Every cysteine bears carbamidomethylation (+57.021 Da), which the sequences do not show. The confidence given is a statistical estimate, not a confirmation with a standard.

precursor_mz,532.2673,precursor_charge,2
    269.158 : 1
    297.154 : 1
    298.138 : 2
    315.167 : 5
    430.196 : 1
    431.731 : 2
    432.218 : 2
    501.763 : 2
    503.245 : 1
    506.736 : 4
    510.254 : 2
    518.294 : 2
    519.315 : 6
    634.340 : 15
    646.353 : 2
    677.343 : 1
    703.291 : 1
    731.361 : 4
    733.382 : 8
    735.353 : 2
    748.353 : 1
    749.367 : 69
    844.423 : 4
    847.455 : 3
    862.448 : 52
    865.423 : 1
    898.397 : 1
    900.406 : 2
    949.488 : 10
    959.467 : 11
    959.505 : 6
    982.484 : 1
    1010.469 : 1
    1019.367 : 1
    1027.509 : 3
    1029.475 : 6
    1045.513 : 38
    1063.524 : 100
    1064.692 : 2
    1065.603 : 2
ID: NSLDDSAK[+86.0368]K
Reliability: 80%
Runners-up: NSLDDSAKK[+86.0368], probability 10%
The peaks do not settle the modification site.
Species: Mus musculus; Precursor neutral mass: 1062.520 Da
Peak annotations for the first candidate: 297.154 b3-H2O, 298.138 b3-NH3, 315.167 b3, 430.196 b4, 431.731 y7^2, 519.315 y4, 634.340 y5, 703.291 b7, 731.361 y6-H2O, 749.367 y6, 862.448 y7, 900.406 b8-NH3, 949.488 y8, 1063.524 precursor

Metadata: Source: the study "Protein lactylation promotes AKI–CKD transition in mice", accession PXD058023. The sample was prepared from Mus musculus. Sample details: material: kidney. Digestion protease: trypsin. MS instrument: timsTOF Pro. Note that fragments of known charge are reported as if singly charged.